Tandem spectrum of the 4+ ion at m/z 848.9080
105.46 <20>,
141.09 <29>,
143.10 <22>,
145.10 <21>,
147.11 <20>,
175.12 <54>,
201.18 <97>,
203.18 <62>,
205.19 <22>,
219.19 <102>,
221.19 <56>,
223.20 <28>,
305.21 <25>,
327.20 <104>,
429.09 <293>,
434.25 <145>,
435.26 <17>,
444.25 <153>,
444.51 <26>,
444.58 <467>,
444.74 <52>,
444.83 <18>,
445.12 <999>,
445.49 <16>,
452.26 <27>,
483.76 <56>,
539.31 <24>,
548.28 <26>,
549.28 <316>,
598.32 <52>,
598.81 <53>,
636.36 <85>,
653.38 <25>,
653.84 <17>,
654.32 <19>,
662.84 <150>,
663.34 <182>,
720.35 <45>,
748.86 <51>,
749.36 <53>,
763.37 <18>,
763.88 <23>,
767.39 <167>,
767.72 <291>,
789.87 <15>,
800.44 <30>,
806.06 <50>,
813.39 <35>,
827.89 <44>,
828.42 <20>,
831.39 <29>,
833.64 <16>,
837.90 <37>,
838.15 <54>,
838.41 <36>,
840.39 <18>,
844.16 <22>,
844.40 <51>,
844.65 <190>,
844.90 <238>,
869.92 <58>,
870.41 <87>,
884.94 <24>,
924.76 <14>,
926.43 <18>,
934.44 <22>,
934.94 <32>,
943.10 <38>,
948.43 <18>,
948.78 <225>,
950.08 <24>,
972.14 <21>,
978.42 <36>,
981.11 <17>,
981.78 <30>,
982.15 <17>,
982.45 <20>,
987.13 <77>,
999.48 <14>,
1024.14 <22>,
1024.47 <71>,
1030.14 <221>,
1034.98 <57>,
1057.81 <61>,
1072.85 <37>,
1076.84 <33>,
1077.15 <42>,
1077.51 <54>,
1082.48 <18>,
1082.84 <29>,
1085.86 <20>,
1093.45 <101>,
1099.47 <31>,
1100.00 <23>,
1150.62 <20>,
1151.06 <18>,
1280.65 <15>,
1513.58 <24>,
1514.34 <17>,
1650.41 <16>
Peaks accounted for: 175.12 = y1 +R, 653.38 = y5, 327.20 = y5^2+, 483.76 = y8^2+ +GQQ, 598.32 = y10^2+ +TQ, 662.84 = y11^2+ +E, 748.86 = y13^2+ +GD, 869.92 = y15^2+ +NQ, 934.44 = y16^2+ +E, 1150.62 = y17^2+ +K[+304.2054], 767.39 = y17^3+, 948.78 = y22^3+, 987.13 = y23^3+ +D, 434.25 = b1 +[+304.2054]-E, 549.28 = b2 +D, 720.35 = b4 +GN, 978.42 = b6 +EE, 1093.45 = b7 +D, 763.37 = b8^2+ +K[+304.2054], 827.89 = b9^2+ +E, 884.94 = b10^2+ +N, 1034.98 = b13^2+ +QGD, 1099.47 = b14^2+ +E, 539.31 = y4-17, 636.36 = y5-17, 653.84 = y11-18^2+, 654.32 = y11-17^2+, 831.39 = b5-18, 844.40 = precursor-18^4+, 844.65 = precursor-17^4+, 305.21 = cleaved tag, 598.81 = y10^2+ 13C, 663.34 = y11^2+ 13C, 749.36 = y13^2+ 13C, 763.88 = b8^2+ 13C, 767.72 = y17^3+ 13C, 844.90 = precursor-17^4+ 13C, 870.41 = y15^2+ 13C, 934.94 = y16^2+ 13C
Peptide: [+304.2054]-EDGNEEDK[+304.2054]ENQGDETQGQQPPQRR
Probability correct: 99%
Lower-ranked matches: n/a
Formula: C122[13C]14H218N44[15N]2O55; Calculated monoisotopic mass: 3391.6086 Da; Mass error: -1.7 ppm; Bonds covered: 14 of 23; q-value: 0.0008; Precursor neutral mass: 3391.603 Da

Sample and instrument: Sample from Rattus rattus. Cleaved with trypsin. Instrument and fragmentation method: LTQ Orbitrap Velos, HCD.